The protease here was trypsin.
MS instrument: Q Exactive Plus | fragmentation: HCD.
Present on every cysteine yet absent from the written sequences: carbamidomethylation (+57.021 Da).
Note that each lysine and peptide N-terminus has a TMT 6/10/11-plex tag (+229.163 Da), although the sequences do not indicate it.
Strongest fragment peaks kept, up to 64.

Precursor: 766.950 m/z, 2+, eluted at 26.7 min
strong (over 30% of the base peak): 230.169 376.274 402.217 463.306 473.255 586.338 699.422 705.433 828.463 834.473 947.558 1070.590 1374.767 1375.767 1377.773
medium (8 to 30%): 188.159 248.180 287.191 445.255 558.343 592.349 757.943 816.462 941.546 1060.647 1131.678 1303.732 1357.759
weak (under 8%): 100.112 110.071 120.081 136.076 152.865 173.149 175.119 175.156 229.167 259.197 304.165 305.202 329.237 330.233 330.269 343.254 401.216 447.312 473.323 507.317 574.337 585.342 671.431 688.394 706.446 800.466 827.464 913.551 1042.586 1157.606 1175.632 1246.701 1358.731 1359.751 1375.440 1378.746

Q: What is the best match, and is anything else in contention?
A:
1. GDALIELESK, firm

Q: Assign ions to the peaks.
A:
y1	376.274
y2	463.306
y3	592.349
y4	705.433
y5	834.473
y6	947.558
y7	1060.647
y8	1131.678
y9	1246.701
b1	287.191
b2	402.217
b3	473.255
b4	586.338
b5	699.422
b6	828.463
b7	941.546
b8	1070.590
y3-H2O	574.337
y5-H2O	816.462
a1	259.197
a3	445.255
a4	558.343
a5	671.431
a6	800.466
a7	913.551
p-H2O 2+	757.943
tag ion	230.169